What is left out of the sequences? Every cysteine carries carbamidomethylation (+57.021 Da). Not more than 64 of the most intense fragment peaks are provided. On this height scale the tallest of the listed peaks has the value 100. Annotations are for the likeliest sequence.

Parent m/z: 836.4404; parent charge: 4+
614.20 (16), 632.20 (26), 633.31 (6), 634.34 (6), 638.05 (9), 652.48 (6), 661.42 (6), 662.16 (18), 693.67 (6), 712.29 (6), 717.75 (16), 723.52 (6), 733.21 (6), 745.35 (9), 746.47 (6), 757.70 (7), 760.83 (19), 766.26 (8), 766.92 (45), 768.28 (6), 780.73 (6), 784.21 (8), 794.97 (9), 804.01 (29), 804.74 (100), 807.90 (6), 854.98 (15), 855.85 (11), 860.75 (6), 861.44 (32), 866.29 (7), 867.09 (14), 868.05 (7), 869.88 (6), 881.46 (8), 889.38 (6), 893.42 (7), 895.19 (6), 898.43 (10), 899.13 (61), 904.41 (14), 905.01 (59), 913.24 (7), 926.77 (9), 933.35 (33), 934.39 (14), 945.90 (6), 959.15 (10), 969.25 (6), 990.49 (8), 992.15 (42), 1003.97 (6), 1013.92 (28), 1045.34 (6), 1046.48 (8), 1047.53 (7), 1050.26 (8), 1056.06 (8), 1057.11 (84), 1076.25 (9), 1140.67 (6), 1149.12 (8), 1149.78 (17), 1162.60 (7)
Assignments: 632.20 -> y7+, 745.35 -> y8+, 933.35 -> y10+, 1046.48 -> y11+, 854.98 -> b15++, 1149.12 -> b21++, 881.46 -> b16-H2O++, 614.20 -> y7-H2O+ or a5+, 633.31 -> y7+ 13C, 746.47 -> y8+ 13C, 934.39 -> y10+ 13C
Top hit: DELRQKGLQKNGEVLAMAPAFISTLPTGAETG, probability 90%
Modified residues: none; Formula: C145H240N40O48S; Calculated mass: 3341.7289 Da; Intensity explained: 15%; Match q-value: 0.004

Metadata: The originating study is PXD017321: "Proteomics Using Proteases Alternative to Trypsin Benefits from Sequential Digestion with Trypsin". Organism of origin: Schizosaccharomyces pombe OY26. Recorded for this sample: strain: oy26; material: whole cell lysate; extract: in-gel digest with AspN. Digested with Asp-N. Spectra from LTQ Orbitrap Elite, fragmentation method CID. Low-resolution MS/MS; allow 0.5 m/z on fragment masses.